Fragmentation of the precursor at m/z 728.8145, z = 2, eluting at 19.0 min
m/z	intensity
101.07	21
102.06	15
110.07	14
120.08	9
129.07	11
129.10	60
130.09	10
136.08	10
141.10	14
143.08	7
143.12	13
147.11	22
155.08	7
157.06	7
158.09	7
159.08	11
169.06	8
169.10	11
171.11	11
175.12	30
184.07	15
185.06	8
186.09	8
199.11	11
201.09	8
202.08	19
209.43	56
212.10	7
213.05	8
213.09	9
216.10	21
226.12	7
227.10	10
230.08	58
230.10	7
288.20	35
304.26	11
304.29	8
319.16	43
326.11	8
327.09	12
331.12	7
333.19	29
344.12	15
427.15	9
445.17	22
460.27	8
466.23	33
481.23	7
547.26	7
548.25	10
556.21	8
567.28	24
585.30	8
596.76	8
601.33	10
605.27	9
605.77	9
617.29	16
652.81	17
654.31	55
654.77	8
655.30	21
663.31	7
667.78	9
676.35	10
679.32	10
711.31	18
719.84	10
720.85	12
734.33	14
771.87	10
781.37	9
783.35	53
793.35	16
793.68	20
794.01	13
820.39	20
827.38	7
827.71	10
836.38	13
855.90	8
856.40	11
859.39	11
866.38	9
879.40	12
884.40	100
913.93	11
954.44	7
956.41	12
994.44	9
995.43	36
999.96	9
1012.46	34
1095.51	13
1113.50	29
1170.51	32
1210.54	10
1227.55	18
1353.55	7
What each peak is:
101.07  imm(Q)
102.06  imm(E)
120.08  imm(F)
129.10  y1-H2O
130.09  y1-NH3
147.11  y1
202.08  a2
213.05  b2-NH3
216.10  int NT
230.08  b2
319.16  y3
326.11  b3-H2O
327.09  b3-NH3
331.12  int DNT
344.12  b3
427.15  b4-H2O
445.17  b4
466.23  y4
548.25  y10-H2O^2
567.28  y5
605.27  y11-H2O^2
605.77  y11-NH3^2
654.31  y6
783.35  y7
866.38  y8-H2O
884.40  y8
994.44  y9-H2O
995.43  y9-NH3
1012.46  y9
1113.50  y10
1227.55  y11
Sequence: NDNTQTESTFGDK (99%)
PTMs: none | Elemental formula: C58H89N17O27 | Monoisotopic mass: 1455.6114 Da | Cleavages seen: 10 of 12 | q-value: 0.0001 | Protein: Uncharacterized protein (TGGT1_240980, S7URE9) | Protein positions: 1048-1060 | Residues whose order the peaks leave open: N1-D2, G11-D12

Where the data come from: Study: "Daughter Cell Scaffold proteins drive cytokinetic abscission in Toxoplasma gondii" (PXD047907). The specimen is from Toxoplasma gondii GT1. Sample conditions: material: tachyzoites. Digestion: trypsin. Spectrometer: Q Exactive.